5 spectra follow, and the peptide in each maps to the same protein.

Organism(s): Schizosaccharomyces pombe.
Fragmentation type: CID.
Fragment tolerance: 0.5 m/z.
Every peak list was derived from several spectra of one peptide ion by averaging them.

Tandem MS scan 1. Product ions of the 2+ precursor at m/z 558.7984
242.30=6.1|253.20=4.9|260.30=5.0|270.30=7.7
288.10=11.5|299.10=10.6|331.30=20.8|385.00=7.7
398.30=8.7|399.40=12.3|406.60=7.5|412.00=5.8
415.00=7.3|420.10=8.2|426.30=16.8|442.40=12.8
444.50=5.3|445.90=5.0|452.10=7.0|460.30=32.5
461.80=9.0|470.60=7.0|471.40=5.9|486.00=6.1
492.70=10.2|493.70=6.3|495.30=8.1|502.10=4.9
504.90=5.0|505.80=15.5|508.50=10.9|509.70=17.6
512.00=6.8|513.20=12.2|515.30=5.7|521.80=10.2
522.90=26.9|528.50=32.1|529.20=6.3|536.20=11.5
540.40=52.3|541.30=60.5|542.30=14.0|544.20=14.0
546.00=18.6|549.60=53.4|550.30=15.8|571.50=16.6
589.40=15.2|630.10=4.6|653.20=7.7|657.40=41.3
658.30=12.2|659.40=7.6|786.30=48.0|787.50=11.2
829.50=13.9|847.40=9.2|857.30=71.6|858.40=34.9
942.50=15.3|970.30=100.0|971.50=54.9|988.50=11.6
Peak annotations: 260.30 y2 +LK | 331.30 y3 +A | 460.30 y4 +E | 589.40 y5 +E | 847.40 y7 +EE | 270.30 b2 +LR | 399.40 b3 +E | 528.50 b4 +E | 657.40 b5 +E | 786.30 b6 +E | 857.30 b7 +A | 970.30 b8 +L | 442.40 y4-H2O | 253.20 b2-NH3 | 829.50 y7-H2O or a7 | 549.60 parent-H2O^2 | 658.30 b5 M+1 | 858.40 b7 M+1
Candidate peptides:
#1 LREEEEALK (99%)

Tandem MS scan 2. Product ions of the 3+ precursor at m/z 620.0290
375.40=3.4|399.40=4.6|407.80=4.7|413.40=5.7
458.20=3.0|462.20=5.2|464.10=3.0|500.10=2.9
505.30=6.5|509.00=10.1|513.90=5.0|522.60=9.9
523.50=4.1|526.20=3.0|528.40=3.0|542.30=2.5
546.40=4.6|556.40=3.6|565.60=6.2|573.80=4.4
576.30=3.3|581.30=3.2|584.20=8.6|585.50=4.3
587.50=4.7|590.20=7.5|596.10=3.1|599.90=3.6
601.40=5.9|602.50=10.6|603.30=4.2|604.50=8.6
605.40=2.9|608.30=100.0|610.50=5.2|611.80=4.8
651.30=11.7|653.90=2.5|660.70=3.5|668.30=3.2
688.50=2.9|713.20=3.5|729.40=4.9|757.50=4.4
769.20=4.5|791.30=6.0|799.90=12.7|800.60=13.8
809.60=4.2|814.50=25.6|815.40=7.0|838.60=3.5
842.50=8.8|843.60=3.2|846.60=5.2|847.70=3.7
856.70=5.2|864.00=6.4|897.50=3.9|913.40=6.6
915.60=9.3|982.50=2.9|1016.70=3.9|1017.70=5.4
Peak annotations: 651.30 y5 | 814.50 y6 +Y | 915.60 y7 +T | 509.00 y8^2 +T | 842.50 b7 | 604.50 b10^2 +TTY | 522.60 y4 or b9^2 | 799.90 b13^2 or y13-H2O^2 | 815.40 y6 M+1 | 843.60 b7 M+1
Candidate peptides:
#1 IKFNLLLTTYEYVLK (99%)

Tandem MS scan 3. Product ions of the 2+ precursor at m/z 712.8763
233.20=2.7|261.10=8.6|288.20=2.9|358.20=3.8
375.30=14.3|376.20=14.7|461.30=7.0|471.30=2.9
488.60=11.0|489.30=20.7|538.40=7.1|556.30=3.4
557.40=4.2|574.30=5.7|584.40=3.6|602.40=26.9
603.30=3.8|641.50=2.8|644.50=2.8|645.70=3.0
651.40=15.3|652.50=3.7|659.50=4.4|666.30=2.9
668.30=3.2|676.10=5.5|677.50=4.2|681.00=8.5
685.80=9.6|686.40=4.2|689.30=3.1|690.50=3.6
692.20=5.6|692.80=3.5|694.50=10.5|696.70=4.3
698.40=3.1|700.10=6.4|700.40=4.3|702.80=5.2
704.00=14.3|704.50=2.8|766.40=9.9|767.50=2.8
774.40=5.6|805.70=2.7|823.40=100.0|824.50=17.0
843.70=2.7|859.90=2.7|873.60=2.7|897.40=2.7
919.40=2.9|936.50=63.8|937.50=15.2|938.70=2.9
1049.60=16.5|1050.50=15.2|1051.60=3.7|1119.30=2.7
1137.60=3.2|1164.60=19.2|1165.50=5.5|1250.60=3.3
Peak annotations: 288.20 y2 +LR | 375.30 y3 +S | 651.40 y5 +YL | 766.40 y6 +D | 823.40 y7 +G | 936.50 y8 +L | 1049.60 y9 +I | 1164.60 y10 +D | 261.10 b2 +M[+15.9949]L | 376.20 b3 +D | 489.30 b4 +I | 602.40 b5 +L | 659.50 b6 +G | 774.40 b7 +D | 937.50 b8 +Y | 1137.60 b10 +LS | 1250.60 b11 +L | 584.40 b5-H2O | 919.40 b8-H2O | 233.20 a2 | 461.30 a4 | 574.30 a5 | 704.00 parent-H2O^2 | 603.30 b5 M+1 | 652.50 y5 M+1 | 767.50 y6 M+1 | 824.50 y7 M+1 | 1165.50 y10 M+1
Candidate peptides:
#1 M[+15.9949]LDILGDYLSLR (99%)

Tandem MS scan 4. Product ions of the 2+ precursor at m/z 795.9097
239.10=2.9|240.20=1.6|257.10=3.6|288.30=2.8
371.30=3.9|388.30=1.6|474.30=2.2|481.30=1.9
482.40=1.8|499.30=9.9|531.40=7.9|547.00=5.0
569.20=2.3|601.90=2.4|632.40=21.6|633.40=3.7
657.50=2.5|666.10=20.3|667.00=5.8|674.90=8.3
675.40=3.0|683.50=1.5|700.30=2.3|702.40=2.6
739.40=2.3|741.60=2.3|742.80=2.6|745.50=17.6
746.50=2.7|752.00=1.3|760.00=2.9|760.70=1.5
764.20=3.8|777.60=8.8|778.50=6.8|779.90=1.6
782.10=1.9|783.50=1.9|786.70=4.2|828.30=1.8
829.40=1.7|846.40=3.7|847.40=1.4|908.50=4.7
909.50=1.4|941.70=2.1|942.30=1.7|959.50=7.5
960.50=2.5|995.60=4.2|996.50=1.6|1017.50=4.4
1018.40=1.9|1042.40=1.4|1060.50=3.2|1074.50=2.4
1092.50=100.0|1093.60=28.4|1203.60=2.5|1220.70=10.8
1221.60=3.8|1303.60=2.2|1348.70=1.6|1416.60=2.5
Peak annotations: 288.30 y2 +LR | 474.30 y4 +GE | 531.40 y5 +G | 632.40 y6 +T | 745.50 y7 +I | 908.50 y8 +Y | 995.60 y9 +S | 1092.50 y10 +P | 547.00 y10^2 | 1220.70 y11 +Q | 674.90 y12^2 +Q | 739.40 y13^2 +E | 371.30 b3 +LEQ | 499.30 b4 +Q | 846.40 b7 +PSY | 959.50 b8 +I | 1060.50 b9 +T | 1303.60 b12 +GGE | 1203.60 y11-NH3 | 601.90 y11-H2O^2 | 666.10 y12-H2O^2 | 481.30 b4-H2O | 633.40 y6 M+1 | 746.50 y7 M+1 | 847.40 b7 M+1 | 909.50 y8 M+1 | 960.50 b8 M+1 | 996.50 y9 M+1 | 1093.60 y10 M+1 | 1221.60 y11 M+1
Candidate peptides:
#1 LEQQPSYITGGELR (99%)

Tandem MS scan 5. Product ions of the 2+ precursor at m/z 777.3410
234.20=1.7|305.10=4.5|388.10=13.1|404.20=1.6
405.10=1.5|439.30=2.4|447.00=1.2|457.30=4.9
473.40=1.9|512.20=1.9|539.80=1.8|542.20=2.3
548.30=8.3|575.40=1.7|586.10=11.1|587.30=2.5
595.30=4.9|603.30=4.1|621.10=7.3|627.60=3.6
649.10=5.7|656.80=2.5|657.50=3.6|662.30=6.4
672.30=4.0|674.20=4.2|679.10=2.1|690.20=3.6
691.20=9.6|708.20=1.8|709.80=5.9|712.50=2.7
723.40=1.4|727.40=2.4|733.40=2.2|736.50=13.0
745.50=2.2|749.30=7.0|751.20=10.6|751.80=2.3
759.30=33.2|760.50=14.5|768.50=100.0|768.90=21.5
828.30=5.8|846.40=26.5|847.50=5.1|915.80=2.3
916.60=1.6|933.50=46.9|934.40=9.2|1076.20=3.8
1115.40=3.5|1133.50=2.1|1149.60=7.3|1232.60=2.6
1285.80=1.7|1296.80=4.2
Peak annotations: 234.20 y2 +SK | 305.10 y3 +A | 404.20 y4 +V | 548.30 y6 +SG | 662.30 y7 +N | 749.30 y8 +S | 846.40 y9 +P | 933.50 y10 +S | 1149.60 y12 +SE | 621.10 b5 | 708.20 b6 +S | 828.30 y9-H2O | 388.10 b3-NH3 | 603.30 b5-H2O | 690.20 b6-H2O | 691.20 b6-NH3 | 1133.50 b11-NH3 | 1232.60 b12-NH3 | 768.50 parent-H2O^2 | 847.50 y9 M+1 | 934.40 y10 M+1
Candidate peptides:
#1 QEM[+15.9949]SESPSNSGVASK (99%)

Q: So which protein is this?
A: Chromodomain helicase hrp3 (hrp3, O14139).

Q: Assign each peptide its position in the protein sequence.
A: QEMSESPSNSGVASK (31-45), LEQQPSYITGGELR (363-376), IKFNLLLTTYEYVLK (478-492), MLDILGDYLSLR (718-729), LREEEEALK (945-953).

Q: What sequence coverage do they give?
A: Coverage 5% (65/1388 residues).